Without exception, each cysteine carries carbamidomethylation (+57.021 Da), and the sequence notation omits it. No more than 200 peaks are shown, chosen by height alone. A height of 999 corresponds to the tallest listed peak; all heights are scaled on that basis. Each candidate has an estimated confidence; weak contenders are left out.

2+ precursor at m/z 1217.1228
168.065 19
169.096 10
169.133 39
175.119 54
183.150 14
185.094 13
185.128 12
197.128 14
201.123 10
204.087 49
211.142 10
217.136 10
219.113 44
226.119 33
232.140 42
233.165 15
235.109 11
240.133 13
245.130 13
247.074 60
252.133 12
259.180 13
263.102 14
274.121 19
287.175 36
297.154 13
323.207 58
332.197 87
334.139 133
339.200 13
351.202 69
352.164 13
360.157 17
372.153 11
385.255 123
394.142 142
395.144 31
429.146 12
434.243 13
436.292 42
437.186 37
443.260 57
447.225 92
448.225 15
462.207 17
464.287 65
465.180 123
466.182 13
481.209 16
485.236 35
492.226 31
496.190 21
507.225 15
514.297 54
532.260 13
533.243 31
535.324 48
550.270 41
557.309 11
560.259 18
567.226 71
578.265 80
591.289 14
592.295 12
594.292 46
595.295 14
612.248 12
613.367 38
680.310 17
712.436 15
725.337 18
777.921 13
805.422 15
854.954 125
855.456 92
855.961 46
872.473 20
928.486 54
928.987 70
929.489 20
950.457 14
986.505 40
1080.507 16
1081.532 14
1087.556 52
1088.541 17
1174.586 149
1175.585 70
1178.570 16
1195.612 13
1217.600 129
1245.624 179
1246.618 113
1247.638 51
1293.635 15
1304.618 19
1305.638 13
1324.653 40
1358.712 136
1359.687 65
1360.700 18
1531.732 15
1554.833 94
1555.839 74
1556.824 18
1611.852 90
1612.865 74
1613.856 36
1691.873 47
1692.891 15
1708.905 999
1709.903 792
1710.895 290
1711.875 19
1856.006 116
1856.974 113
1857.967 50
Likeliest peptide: MDFALFPGPVLASTNCVVEPLR (confident)
Chemical formula: C110H173N27O31S2; Mass error: +3.2 ppm; Cleavages seen: 18 of 21; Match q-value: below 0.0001; Protein: Hydroxylamine reductase (DPMN_015673, A0A9D4S3U6); Residues: 382-403; Species: Dreissena polymorpha; Residues whose order the peaks leave open: M1-D2, P9-V10, P20-L21
Annotation:
  175.119 y1
  385.255 y3
  514.297 y4
  613.367 y5
  712.436 y6
  872.473 y7
  986.505 y8
  1087.556 y9
  1174.586 y10
  1245.624 y11
  1358.712 y12
  1554.833 y14
  777.921 y14++
  1611.852 y15
  1708.905 y16
  854.954 y16++
  928.486 y17++
  247.074 b2
  394.142 b3
  465.180 b4
  578.265 b5
  725.337 b6
  1691.873 y16-NH3
  560.259 b5-H2O
  437.186 a4
  550.270 a5
  169.133 int. PV-CO
  183.150 int. PL-CO
  185.128 int. AL
  197.128 int. PV
  211.142 int. PL
  219.113 int. FA
  235.109 int. DF-CO
  245.130 int. FP
  252.133 int. PGP
  263.102 int. DF
  332.197 int. FAL
  334.139 int. DFA
  351.202 int. PGPV
  447.225 int. DFAL
  464.287 int. PGPVL
  535.324 int. PGPVLA
  395.144 b3 13C
  448.225 int. DFAL 13C
  466.182 b4 13C
  855.456 y16++ 13C
  855.961 y16++ 13C2
  928.987 y17++ 13C
  929.489 y17++ 13C2
  1175.585 y10 13C
  1246.618 y11 13C
  1555.839 y14 13C
  1612.865 y15 13C
  1613.856 y15 13C2
  1692.891 y16-NH3 13C
  1709.903 y16 13C
  1710.895 y16 13C2

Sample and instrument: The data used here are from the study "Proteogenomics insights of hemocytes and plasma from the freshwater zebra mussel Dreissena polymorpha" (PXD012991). Species sampled: Dreissena polymorpha. The protease here was trypsin. What were the spectra measured on? Q Exactive.